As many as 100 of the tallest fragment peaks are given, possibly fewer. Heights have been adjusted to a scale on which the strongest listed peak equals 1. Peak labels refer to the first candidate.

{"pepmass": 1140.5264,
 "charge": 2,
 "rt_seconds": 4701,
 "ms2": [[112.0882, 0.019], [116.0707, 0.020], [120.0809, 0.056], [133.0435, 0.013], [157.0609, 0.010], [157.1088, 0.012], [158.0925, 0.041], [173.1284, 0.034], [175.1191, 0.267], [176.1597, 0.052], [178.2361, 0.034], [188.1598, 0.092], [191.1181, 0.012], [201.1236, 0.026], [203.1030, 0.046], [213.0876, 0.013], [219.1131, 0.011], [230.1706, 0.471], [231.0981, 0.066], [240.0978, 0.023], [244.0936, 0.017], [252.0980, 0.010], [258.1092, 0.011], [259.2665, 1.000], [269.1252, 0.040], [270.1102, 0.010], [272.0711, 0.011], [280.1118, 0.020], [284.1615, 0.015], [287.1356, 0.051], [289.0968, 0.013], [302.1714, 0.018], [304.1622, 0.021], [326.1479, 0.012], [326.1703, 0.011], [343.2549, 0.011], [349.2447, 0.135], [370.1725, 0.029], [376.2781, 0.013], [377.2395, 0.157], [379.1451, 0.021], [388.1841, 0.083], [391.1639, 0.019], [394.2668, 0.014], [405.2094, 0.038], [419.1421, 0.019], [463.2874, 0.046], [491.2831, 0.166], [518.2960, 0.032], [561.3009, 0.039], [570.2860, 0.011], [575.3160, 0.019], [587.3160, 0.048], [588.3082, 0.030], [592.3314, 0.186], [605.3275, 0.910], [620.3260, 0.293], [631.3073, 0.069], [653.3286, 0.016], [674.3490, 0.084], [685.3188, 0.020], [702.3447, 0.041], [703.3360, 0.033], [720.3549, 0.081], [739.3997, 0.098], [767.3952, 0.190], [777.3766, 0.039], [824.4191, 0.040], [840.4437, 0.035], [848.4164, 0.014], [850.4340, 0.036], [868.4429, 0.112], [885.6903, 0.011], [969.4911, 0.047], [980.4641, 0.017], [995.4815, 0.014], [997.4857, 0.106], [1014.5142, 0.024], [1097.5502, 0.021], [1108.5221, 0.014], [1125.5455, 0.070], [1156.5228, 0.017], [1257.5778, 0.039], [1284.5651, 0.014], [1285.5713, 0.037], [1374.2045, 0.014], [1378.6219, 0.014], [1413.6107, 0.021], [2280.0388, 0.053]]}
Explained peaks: imm R-NH3 (112.0882), imm F (120.0809), imm C(cam) (133.0435), y(1)-H2O+ (157.1088), y(1)-NH3+ (158.0925), int. SL-CO (173.1284), y(1)+ (175.1191), int. FA-CO (191.1181), int. SL (201.1236), int. TE-CO (203.1030), int. TE-H2O (213.0876), int. FA (219.1131), whole tag (230.1706), int. TE (231.0981), int. EQ-H2O (240.0978), int. NE (244.0936), int. EQ (258.1092), int. SLT-H2O (284.1615), y(2)-NH3+ (287.1356), int. QC[Carbamidomethyl] (289.0968), int. SLT (302.1714), y(2)+ (304.1622), a(1)+ (349.2447), b(1)+ (377.2395), int. C[Carbamidomethyl]FA (379.1451), y(3)-NH3+ (388.1841), int. NEF (391.1639), y(3)+ (405.2094), a(2)+ (463.2874), b(2)+ (491.2831), y(4)+ (518.2960), y(5)-H2O+ (587.3160), a(3)+ (592.3314), y(5)+ (605.3275), b(3)+ (620.3260), y(6)-H2O+ (702.3447), y(6)+ (720.3549), a(4)+ (739.3997), b(4)+ (767.3952), y(7)+ (777.3766), a(5)+ (840.4437), y(8)+ (848.4164), b(5)-H2O+ (850.4340), b(5)+ (868.4429), a(6)+ (969.4911), b(6)-NH3+ (980.4641), y(9)+ (995.4815), b(6)+ (997.4857), a(7)+ (1097.5502), b(7)-NH3+ (1108.5221), b(7)+ (1125.5455), a(8)+ (1257.5778), b(8)+ (1285.5713), parent+ (2280.0388)
What it could be:
- [TMT6plex]-FNEFTEQC[Carbamidomethyl]FAGN[Deamidated]SLTER - high
Precursor error: +0.7 ppm | Explained intensity: 70%

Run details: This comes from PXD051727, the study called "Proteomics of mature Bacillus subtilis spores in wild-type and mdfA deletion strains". The sample analysed here came from Bacillus subtilis PY79. Conditions of this sample: strain: PY79; material: mature spores; extract: high pH reversed-phase peptide fraction; fraction: 3. The sample was digested using trypsin. For these measurements the instrument was Orbitrap Fusion.